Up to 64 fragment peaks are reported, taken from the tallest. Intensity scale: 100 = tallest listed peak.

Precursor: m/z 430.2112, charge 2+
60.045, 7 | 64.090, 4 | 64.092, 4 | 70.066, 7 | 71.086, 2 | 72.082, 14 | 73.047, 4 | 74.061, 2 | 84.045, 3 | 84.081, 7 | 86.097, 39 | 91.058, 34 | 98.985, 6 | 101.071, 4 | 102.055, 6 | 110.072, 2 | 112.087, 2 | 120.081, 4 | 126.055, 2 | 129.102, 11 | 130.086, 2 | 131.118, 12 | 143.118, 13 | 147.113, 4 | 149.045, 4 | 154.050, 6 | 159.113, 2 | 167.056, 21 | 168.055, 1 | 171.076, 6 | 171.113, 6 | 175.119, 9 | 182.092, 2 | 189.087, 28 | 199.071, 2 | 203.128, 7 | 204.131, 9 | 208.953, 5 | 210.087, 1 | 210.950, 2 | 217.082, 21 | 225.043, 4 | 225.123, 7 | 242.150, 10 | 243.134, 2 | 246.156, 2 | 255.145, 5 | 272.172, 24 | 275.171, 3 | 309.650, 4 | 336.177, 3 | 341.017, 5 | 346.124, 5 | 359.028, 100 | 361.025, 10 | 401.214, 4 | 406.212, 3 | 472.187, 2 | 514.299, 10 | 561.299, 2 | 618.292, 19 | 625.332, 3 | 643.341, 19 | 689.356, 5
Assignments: 175.119 (y1 +R), 272.172 (y2 +P), 401.214 (y3 +E), 514.299 (y4 +L), 643.341 (y5 +E), 217.082 (b2 +SE), 346.124 (b3 +E), 255.145 (y2-NH3), 625.332 (y5-H2O), 199.071 (b2-H2O), 60.045 (a1), 189.087 (a2), 70.066 (immonium P), 84.045 (immonium E-H2O), 86.097 (immonium L/I), 102.055 (immonium E), 112.087 (immonium R-NH3)
Leading candidate: SEELEPR (0.99)
Modified residues: none; Calculated mass: 858.4083 Da; Error: -0.5 ppm; Matched intensity: 34%; Backbone bonds with an ion: 5 of 6; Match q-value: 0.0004; Precursor neutral mass: 858.408 Da; Residues the ladder does not order: S1-E2

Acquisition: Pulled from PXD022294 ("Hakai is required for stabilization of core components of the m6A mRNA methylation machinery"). Sample origin: Drosophila melanogaster. The digest was prepared with trypsin. Instrument: Q Exactive Plus (fragmentation by HCD).